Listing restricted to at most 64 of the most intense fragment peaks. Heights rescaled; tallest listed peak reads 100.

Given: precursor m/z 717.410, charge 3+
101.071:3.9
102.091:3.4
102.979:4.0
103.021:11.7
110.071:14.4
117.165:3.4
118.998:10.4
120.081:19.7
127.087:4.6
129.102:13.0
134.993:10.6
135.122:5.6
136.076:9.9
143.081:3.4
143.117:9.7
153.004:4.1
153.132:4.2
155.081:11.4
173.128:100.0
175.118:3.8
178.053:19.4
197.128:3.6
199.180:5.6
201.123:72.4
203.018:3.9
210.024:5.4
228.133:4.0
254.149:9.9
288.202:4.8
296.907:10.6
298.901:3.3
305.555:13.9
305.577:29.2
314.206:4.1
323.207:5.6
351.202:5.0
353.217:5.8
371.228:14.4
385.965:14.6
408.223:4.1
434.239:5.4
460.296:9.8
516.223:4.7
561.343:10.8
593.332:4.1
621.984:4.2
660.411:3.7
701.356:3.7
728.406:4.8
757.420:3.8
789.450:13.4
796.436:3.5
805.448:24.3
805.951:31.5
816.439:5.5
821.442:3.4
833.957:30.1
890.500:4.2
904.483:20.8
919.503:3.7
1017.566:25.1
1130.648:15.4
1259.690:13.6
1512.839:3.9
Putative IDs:
* TVLGIGPGPVELIDEVTGHLK[+6.0201] (99%)
Mods: a heavy SILAC label on K21
Monoisotopic mass: 2149.2090 Da
Backbone bonds with an ion: 16 of 20
From protein: Peptidyl-tRNA hydrolase 2, mitochondrial (Ptrh2, Q8R2Y8)
Position in protein: 159-179
Order not shown by the fragments: T1-V2, P9-V10, G18-L20
Annotation: {"Imm-H": 110.071, "internal-GP-CO": 127.087, "y1-H2O": 135.122, "y1": 153.132, "internal-GP": 155.081, "a2": 173.128, "internal-PV": 197.128, "b2": 201.123, "internal-GIG": 228.133, "internal-GPV": 254.149, "b3": 314.206, "internal-PGPV": 351.202, "b4-H2O": 353.217, "b4": 371.228, "y4": 460.296, "y5": 561.343, "internal-PGPVEL": 593.332, "y6": 660.411, "y13(2+)": 728.406, "y7": 789.450, "y15-H2O(2+)": 796.436, "y15(2+)": 805.448, "y15(2+) 13C": 805.951, "y16(2+)": 833.957, "y17(2+)": 890.500, "y8": 904.483, "y9": 1017.566, "y10": 1130.648, "y11": 1259.690, "y14": 1512.839}

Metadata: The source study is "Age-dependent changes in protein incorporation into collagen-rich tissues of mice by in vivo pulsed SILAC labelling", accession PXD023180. The sample under study is from Mus musculus. Conditions of this sample: treatment: pulsed SILAC heavy lysine diet. Proteins were digested with trypsin. The method of fragmentation was HCD.